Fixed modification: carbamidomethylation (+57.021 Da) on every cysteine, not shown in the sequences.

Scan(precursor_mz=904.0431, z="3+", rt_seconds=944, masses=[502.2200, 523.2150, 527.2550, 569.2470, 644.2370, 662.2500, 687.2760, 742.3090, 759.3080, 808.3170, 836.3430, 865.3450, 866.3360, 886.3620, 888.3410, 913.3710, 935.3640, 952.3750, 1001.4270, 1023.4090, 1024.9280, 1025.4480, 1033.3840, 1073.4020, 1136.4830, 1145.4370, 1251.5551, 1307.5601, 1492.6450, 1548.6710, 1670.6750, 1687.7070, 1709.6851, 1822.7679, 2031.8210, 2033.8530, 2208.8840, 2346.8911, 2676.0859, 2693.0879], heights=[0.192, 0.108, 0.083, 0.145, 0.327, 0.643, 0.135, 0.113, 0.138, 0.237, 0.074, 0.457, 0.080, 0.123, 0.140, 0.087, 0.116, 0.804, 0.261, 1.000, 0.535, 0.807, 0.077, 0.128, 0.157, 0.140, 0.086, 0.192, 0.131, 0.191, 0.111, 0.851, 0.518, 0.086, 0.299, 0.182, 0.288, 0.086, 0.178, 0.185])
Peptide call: ASQNTCPEICGGQGNIASGGNNCDTK
Probability correct: 0.99
Chemical formula: C103H168N36O44S3 | Calculated monoisotopic mass: 2709.1177 Da | Intensity explained: 72% | Backbone bonds with an ion: 13 of 25 | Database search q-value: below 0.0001 | From protein: DUF7707 domain-containing protein (PDIGIT_LOCUS14850, A0A9W4UT97)
Ion assignments: 523.2150: y(4), 808.3170: y(7) +GNN, 865.3450: y(8) +G, 952.3750: y(9) +S, 1023.4090: y(10) +A, 1136.4830: y(11) +I, 1307.5601: y(13) +GN, 1492.6450: y(15) +GQ, 1709.6851: y(17) +CG, 1822.7679: y(18) +I, 1024.9280: y(20)++ +PE, 2208.8840: y(21) +C, 502.2200: b(5), 662.2500: b(6) +C, 759.3080: b(7) +P, 888.3410: b(8) +E, 1001.4270: b(9) +I, 1687.7070: b(16), 935.3640: y(9)-NH3, 2031.8210: y(20)-NH3, 644.2370: b(6)-H2O, 1670.6750: b(16)-NH3

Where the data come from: The sample is from Periconia digitata. Sample details: strain: Y3 (CNCM I-4278); material: mycelium. The proteins had been digested by trypsin. Instrument = timsTOF Pro.